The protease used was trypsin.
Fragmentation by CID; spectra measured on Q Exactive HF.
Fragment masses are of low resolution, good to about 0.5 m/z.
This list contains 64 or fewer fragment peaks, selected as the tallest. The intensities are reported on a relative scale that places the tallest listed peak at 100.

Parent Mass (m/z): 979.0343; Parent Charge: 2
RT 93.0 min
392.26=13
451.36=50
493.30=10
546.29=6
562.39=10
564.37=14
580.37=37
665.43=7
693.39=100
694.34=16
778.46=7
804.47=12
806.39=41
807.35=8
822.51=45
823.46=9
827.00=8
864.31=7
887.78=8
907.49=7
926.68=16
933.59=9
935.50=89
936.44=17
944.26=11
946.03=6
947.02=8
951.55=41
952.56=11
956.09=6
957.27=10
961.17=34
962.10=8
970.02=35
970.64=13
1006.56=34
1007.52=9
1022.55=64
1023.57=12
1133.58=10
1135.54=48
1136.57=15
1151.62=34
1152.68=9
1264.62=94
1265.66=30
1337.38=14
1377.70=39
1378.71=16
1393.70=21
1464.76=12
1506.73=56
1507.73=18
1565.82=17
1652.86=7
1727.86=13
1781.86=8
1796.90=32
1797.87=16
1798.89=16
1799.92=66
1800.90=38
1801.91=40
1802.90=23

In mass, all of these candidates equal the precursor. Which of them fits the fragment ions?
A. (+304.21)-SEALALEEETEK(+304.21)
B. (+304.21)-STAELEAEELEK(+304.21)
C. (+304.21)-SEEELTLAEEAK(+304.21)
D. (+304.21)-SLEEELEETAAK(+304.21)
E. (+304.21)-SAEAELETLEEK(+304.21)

B. The b and y ions that match come to 6 for A, 20 for B, 4 for C, 7 for D and 8 for E.

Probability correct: 0.99
Peak identities: b1 = 392.26, y1 = 451.36, b2 = 493.30, b3-H2O = 546.29, y2-H2O = 562.39, b3 = 564.37, y2 = 580.37, a4 = 665.43, b4 or y3 = 693.39, a5 = 778.46, y4-H2O = 804.47, b5 = 806.39, b5 isotope = 807.35, y4 = 822.51, y4 isotope = 823.46, a6 = 907.49, y5-H2O = 933.59, b6 = 935.50, b6 isotope = 936.44, y5 = 951.55, y5 isotope = 952.56, parent-H2O++ = 970.02, b7 = 1006.56, b7 isotope = 1007.52, y6 = 1022.55, y6 isotope = 1023.57, y7-H2O = 1133.58, b8 = 1135.54, b8 isotope = 1136.57, y7 = 1151.62, y7 isotope = 1152.68, y8 or b9 = 1264.62, b10 = 1377.70, b10 isotope = 1378.71, y9 = 1393.70, y10 = 1464.76, b11 = 1506.73, b11 isotope = 1507.73, y11 = 1565.82